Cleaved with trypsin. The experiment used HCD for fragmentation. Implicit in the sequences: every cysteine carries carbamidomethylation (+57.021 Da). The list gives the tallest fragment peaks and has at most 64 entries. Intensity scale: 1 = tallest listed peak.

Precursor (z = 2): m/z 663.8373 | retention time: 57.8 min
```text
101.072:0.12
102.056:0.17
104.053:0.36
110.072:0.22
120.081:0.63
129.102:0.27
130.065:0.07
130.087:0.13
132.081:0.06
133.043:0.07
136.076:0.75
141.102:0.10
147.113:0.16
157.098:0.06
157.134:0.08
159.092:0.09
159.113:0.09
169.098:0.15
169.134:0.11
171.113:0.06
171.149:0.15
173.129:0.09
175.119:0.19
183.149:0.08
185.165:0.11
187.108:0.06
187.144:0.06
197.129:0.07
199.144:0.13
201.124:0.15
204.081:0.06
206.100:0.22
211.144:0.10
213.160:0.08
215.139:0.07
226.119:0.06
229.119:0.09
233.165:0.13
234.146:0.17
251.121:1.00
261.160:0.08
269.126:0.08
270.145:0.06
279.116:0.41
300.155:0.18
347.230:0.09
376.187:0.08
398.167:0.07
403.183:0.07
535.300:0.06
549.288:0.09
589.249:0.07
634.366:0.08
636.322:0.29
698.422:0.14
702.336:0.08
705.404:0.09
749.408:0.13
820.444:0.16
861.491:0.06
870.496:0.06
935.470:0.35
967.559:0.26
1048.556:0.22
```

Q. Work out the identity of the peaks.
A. 147.113: y1 | 234.146: y2 | 347.230: y3 | 549.288: y5 | 636.322: y6 | 749.408: y7 | 820.444: y8 | 935.470: y9 | 1048.556: y10 | 279.116: b2 | 129.102: y1-H2O | 130.087: y1-NH3 | 251.121: a2 | 173.129: IS-CO internal | 201.124: IS internal | 229.119: ID internal | 233.165: FI-CO internal | 261.160: FI internal | 300.155: IDA internal | 376.187: FID internal | 403.183: ISSD internal | 104.053: immonium M | 120.081: immonium F

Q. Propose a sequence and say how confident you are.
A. MFIDAISSDISK - secure, 99%

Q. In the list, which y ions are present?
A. y1, y2, y3, y5, y6, y7, y8, y9 and y10.

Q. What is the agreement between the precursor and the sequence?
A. The deviation from the calculated m/z of 663.8341 is +4.8 ppm.

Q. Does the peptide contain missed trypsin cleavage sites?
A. None present.